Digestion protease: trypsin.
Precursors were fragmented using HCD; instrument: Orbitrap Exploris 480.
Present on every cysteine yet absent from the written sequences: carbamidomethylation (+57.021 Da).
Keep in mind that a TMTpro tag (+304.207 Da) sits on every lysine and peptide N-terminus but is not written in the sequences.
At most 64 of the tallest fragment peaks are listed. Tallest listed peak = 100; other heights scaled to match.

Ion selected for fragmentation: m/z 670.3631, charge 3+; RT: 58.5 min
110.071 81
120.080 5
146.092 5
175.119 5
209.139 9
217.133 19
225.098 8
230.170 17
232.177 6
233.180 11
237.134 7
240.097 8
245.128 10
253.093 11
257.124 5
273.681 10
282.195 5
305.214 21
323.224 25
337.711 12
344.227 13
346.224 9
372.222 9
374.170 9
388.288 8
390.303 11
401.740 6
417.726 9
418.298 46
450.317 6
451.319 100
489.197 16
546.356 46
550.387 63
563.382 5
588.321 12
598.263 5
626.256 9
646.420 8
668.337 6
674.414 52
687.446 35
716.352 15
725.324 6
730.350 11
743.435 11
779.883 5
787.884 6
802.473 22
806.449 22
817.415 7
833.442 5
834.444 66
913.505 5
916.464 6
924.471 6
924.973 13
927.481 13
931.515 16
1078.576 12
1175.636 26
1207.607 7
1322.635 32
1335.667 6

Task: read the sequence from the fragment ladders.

The precursor at m/z 670.3631 with charge 3+ has a neutral mass of 2008.067 Da.

y series (read from the C-terminus; start 19.018, water plus a proton):
y1 451.319: +432.301 = K(+304.21)
y2 550.387: +99.068 = V
y3 687.446: +137.059 = H
y4 802.473: +115.027 = D
y(n) 1175.636: +373.163 = a stretch that the mass alone does not identify
y(n) 1335.667: +160.031 = C(+57.02)
From the last y ion up to MH+: 673.41 = a stretch that the mass alone does not identify

Starting from a proton (1.007), the b series reads from the N-terminus:
b1 418.298: +417.291 = L/I with the terminal +304.21
b2 546.356: +128.058 = Q
b3 674.414: +128.058 = Q
b4 834.444: +160.030 = C(+57.02)
b(n) 1207.607: +373.163 = a stretch that the mass alone does not identify
b(n) 1322.635: +115.028 = D
Final b -> MH+ less water: 668.43 = a stretch that the mass alone does not identify

Partial sequence: LQQC<373.163>DHVK. I and L are not distinguished.

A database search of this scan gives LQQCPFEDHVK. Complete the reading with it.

373.163 Da is PFE, whose residues add up to 373.164.
Total: 2008.070 Da calculated, 2008.067 Da from the precursor.

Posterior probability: 0.99
Annotated peaks: imm(H) 110.07; imm(F) 120.08; int(HV-CO) 209.14; int(PF-CO) 217.13; int(DH-CO) 225.10; int(HV) 237.13; int(PF) 245.13; int(DH) 253.09; int(QQ) 257.12; intact tag 305.21; y3 2+ 344.23; int(PFE) 374.17; a1 390.30; y4 2+ 401.74; b1 418.30; y1 451.32; int(PFED) 489.20; b2 546.36; y2 550.39; y7 2+ 588.32; int(PFEDH) 626.26; a3 646.42; y8 2+ 668.34; b3 674.41; y3 687.45; int(PFEDHV) 725.32; b9 2+ 730.35; b10 2+ 779.88; y10-NH3 2+ 787.88; y4 802.47; a4 806.45; b4-NH3 817.42; b4 834.44; y7 1175.64; b7 1207.61; b8 1322.64; y8 1335.67